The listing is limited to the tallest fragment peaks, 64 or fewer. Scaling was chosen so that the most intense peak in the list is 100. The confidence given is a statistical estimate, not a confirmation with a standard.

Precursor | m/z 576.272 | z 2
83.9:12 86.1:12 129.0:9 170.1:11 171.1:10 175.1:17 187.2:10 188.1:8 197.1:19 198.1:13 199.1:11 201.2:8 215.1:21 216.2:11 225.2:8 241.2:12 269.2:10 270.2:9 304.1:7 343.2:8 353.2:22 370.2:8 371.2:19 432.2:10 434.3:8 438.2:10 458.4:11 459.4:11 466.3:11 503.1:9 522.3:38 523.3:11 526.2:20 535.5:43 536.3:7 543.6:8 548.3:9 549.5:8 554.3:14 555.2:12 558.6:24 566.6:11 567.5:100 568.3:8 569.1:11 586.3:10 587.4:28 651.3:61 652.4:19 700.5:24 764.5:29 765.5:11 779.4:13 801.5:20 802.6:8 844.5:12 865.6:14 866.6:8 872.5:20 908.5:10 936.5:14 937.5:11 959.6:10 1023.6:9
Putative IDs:
#1 QSATLEAM[Oxidation]ER - firm
PTMs: oxidation on M8
Molecular formula: C45H78N14O19S
Monoisotopic mass: 1150.5288 Da
Cleavages seen: 8 of 9
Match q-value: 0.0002
Protein's organism: Toxoplasma gondii
Residues whose order the peaks leave open: A7-M8
Fragment annotation: 175.1 = y1, 304.1 = y2, 522.3 = y4, 651.3 = y5, 764.5 = y6, 865.6 = y7, 936.5 = y8, 1023.6 = y9, 216.2 = b2, 269.2 = b3-H2O, 370.2 = b4-H2O, 371.2 = b4-NH3, 567.5 = precursor-H2O(2+), 86.1 = Imm-L/I, 523.3 = y4+i, 652.4 = y5+i, 765.5 = y6+i, 866.6 = y7+i, 937.5 = y8+i

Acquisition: Biological source: Toxoplasma gondii. For digestion, trypsin was used. Acquisition instrument: Orbitrap Eclipse. Fragment tolerance: 0.5 m/z.